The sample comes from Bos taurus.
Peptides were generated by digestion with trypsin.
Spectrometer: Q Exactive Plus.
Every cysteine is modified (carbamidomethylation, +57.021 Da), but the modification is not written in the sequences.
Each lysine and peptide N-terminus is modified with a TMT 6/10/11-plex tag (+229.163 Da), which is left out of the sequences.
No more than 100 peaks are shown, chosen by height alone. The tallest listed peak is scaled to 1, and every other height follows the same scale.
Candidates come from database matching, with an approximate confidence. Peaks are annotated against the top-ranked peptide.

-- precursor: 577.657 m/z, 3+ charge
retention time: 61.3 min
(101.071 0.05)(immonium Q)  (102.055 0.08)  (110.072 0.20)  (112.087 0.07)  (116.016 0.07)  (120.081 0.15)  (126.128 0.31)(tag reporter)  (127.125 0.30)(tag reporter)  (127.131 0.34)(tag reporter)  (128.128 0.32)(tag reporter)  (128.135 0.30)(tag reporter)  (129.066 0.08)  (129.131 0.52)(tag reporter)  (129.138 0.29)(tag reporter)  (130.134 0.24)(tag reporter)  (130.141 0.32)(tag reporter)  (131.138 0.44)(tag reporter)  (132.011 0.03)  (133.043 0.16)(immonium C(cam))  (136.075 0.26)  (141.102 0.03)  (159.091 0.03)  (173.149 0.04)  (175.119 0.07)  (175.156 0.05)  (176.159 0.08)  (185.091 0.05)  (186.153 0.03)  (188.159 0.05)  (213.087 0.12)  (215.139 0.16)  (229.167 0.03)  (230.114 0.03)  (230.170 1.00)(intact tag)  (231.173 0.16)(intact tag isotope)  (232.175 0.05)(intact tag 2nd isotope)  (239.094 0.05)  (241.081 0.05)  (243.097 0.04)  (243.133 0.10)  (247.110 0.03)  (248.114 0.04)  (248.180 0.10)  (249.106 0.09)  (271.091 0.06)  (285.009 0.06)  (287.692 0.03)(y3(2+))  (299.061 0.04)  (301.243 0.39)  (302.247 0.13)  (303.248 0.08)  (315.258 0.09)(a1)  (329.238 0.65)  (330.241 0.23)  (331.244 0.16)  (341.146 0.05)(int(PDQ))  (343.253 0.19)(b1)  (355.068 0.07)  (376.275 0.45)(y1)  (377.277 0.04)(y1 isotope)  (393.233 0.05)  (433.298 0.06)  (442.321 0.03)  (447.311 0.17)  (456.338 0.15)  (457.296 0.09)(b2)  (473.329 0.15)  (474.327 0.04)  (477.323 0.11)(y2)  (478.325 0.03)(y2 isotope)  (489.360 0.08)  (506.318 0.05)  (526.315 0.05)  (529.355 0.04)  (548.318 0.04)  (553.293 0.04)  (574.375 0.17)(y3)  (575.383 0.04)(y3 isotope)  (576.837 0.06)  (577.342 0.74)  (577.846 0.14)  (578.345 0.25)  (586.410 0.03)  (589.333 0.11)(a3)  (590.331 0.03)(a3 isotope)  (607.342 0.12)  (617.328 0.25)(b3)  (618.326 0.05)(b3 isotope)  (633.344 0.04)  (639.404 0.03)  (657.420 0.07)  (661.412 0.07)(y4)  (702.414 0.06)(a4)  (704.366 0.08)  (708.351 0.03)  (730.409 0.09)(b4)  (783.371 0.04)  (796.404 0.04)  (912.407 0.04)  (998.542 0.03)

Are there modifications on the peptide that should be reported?
No modification to report.

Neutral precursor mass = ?
1729.949 Da, found by subtracting 1.00728 from the m/z and multiplying the difference by 3.

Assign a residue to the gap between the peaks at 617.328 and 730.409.
They sit 113.081 apart, and that matches leucine or isoleucine (L/I) (residue mass 113.084).

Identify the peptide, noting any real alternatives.
1. INCIPDQSPTK, 0.99

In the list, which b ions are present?
b1, b2, b3 and b4.

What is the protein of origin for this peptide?
Maltase-glucoamylase (MGAM, A0ABI0NWJ5), residues 72 to 82.

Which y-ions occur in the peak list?
y1, y2, y3 and y4.